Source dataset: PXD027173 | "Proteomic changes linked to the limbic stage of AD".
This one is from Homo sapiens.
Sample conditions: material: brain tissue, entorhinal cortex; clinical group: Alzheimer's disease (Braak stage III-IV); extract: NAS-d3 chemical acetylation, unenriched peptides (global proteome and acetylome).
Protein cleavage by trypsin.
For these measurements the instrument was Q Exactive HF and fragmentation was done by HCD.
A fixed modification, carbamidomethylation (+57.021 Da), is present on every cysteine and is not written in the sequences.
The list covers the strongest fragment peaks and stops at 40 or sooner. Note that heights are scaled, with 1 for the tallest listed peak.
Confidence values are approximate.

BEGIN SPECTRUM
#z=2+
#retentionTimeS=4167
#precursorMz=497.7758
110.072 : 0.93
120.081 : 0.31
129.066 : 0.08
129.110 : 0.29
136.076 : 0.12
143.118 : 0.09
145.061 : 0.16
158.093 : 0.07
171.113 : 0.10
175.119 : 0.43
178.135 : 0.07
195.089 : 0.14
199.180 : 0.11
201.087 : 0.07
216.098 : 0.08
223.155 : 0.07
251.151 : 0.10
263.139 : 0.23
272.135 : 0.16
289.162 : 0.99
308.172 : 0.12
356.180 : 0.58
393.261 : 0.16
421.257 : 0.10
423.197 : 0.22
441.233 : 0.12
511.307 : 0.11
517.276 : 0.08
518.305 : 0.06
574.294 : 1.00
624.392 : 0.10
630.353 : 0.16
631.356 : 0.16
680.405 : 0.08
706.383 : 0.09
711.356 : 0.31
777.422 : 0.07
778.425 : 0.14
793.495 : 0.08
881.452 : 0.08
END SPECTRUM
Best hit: LGLHGLDNR
Certainty: almost certain, 99%
Molecular formula: C42H71N15O13; Calculated mass: 993.5356 Da; Precursor error: +1.5 ppm; Matched intensity: 71%; Bonds covered: 7 of 8; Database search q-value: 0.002; From protein: A-type potassium channel modulatory protein DPP6 (DPP6, P42658); Taxon: Homo sapiens; Precursor neutral mass: 993.537 Da; Order not shown by the fragments: L6-D7
Identified fragments:
m/z 110.07: imm H
m/z 143.12: a2
m/z 158.09: y1-17
m/z 171.11: b2
m/z 175.12: y1
m/z 195.09: int HG
m/z 223.16: int LH-28
m/z 251.15: int LH
m/z 272.14: y2-17
m/z 289.16: y2
m/z 308.17: int GLH
m/z 356.18: y6^2+
m/z 393.26: a4
m/z 421.26: b4
m/z 423.20: int HGLD
m/z 441.23: y8^2+
m/z 517.28: y4
m/z 574.29: y5
m/z 706.38: b7
m/z 711.36: y6
m/z 881.45: y8